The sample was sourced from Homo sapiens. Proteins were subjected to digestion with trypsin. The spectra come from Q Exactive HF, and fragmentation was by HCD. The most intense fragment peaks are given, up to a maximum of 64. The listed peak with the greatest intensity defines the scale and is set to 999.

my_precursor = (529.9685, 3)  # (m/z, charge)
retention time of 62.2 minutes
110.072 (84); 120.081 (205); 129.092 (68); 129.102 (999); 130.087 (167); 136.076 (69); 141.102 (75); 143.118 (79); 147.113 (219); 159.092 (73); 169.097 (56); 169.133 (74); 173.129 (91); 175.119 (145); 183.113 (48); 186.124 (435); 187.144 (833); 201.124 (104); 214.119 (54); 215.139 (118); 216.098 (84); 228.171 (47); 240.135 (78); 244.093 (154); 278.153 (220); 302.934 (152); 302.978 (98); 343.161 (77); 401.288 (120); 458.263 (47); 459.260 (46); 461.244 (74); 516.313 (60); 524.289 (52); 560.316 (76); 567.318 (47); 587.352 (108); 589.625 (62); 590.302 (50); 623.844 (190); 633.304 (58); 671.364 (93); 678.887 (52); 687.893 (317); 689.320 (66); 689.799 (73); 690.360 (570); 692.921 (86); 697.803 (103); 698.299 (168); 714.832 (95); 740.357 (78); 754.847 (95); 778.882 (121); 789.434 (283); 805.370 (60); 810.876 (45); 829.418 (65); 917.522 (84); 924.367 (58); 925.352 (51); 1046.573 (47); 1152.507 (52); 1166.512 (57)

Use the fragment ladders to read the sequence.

The precursor, m/z 529.9685 with charge state 3+, has neutral mass 1586.884 Da.

The y series goes from the C-terminus, and its starting value is water plus a proton (19.018):
y1 175.119: +156.101 = R
y3 401.288: +226.169 = a mass that would fit L/I + L/I
y4 516.313: +115.025 = D
y5 587.352: +71.039 = A
y6 690.360: +103.008 = C
y7 789.434: +99.074 = V
y8 917.522: +128.088 = K
y9 1046.573: +129.051 = E
The whole peptide (MH+) lies 541.32 above the last y ion, matching a gap of unknown composition

What the steps support is [541.32]EKVCAD[226.169]R; they leave the rest open.

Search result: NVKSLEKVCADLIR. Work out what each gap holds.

541.32: NVKSL, 541.322 by calculation
226.169: LI, 226.168 by calculation
Peptide mass: 1586.881 Da (calculated).

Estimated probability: 0.99
Identified fragments:
690.360: y6
186.124: a2
687.893: y12 2+
789.434: y7
623.844: y11 2+
175.119: y1
401.288: y3
587.352: y5
917.522: y8
516.313: y4
214.119: b2
524.289: prec-NH3 3+
678.887: y12-H2O 2+
458.263: internal-KSLE
1046.573: y9
459.260: y8 2+